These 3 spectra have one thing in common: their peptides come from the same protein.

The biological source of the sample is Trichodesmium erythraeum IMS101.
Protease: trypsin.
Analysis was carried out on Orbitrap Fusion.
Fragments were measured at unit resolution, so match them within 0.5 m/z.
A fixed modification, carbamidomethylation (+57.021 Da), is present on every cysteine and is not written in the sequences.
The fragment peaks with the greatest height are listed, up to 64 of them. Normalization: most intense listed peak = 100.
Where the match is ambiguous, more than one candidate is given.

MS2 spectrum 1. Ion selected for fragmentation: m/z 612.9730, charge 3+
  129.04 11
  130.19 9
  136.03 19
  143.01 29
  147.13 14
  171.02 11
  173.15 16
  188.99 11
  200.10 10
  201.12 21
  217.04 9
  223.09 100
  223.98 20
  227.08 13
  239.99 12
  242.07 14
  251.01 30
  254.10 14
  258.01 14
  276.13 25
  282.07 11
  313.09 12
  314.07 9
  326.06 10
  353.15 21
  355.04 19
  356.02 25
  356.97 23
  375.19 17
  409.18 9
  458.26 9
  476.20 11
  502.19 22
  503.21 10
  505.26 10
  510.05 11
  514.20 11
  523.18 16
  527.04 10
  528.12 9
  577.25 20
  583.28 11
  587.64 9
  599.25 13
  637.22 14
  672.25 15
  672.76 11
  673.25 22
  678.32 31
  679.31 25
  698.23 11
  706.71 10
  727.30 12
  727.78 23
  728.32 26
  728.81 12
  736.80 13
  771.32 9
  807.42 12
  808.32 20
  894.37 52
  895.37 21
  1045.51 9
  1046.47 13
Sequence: AVTVQDTEVSETTTVEK (very high, 99%)
Peak annotations: y1-H2O at 129.04, y1 at 147.13, b2 at 171.02, b3-H2O at 254.10, y2 at 276.13, b4-H2O at 353.15, y3 at 375.19, y4-H2O at 458.26, y4 at 476.20, y5 at 577.25, y6 at 678.32, y7 at 807.42, y8 at 894.37, y8 M+1 at 895.37

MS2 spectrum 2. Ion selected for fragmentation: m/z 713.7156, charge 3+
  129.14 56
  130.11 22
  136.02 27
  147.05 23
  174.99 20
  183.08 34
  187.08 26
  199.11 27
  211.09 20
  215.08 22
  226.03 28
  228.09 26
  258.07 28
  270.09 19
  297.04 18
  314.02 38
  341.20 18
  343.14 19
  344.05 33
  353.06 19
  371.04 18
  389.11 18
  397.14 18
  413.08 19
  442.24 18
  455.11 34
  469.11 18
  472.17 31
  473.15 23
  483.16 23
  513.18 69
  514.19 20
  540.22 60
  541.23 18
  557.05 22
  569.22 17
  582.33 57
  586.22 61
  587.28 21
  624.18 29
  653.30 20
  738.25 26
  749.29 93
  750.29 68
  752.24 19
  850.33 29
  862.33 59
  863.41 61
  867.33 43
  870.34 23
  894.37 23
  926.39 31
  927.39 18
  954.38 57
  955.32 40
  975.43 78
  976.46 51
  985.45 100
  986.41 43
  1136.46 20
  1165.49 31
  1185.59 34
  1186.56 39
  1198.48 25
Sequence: RNNQPQSEPILLYNPSLR (very high, 99%)
Peak annotations: a1 at 129.14, immonium Y at 136.02, y1 at 174.99, y2-H2O at 270.09, b7++ at 413.08, y4 at 472.17, b4 at 513.18, b4 M+1 at 514.19, y5-NH3 at 569.22, y5 at 586.22, y5 M+1 at 587.28, b6 at 738.25, y6 at 749.29, y7 at 862.33, b16++ at 926.39, b8 at 954.38, b8 M+1 at 955.32, y8 at 975.43, y8 M+1 at 976.46, y10 at 1185.59

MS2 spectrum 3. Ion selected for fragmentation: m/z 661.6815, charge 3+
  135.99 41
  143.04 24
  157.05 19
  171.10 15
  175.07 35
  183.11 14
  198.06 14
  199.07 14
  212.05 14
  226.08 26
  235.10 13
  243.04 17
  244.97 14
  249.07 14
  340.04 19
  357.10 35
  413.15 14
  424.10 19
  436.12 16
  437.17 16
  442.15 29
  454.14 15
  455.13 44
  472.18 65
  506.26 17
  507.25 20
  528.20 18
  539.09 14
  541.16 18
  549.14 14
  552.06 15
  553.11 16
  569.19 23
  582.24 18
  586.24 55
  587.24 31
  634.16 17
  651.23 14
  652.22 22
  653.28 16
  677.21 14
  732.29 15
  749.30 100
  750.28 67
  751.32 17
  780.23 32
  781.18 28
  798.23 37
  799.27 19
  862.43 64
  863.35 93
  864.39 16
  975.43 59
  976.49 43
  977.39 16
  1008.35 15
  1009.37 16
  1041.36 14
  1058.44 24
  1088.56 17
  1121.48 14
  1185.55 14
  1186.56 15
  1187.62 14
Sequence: NNQPQSEPILLYNPSLR (very high, 99%)
Peak annotations: immonium Y at 135.99, y1-H2O at 157.05, y1 at 175.07, b3-NH3 at 340.04, b3 at 357.10, b4-H2O at 436.12, b4 at 454.14, y4 at 472.18, y5-NH3 at 569.19, b5 at 582.24, y5 at 586.24, b6-H2O at 651.23, b6-NH3 at 652.22, y6-NH3 at 732.29, y6 at 749.30, b7-H2O at 780.23, b7 at 798.23, b7 M+1 at 799.27, y7 at 862.43, y8 at 975.43, y8 M+1 at 976.49, b9 at 1008.35, y9 at 1088.56, b10 at 1121.48, y10 at 1185.55

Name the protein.
DUF3134 domain-containing protein (Tery_4590, Q10W08).

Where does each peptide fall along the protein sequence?
AVTVQDTEVSETTTVEK (122-138), RNNQPQSEPILLYNPSLR (257-274), NNQPQSEPILLYNPSLR (258-274).

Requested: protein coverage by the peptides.
The peptides include 35 of the 346 residues of the protein (10%).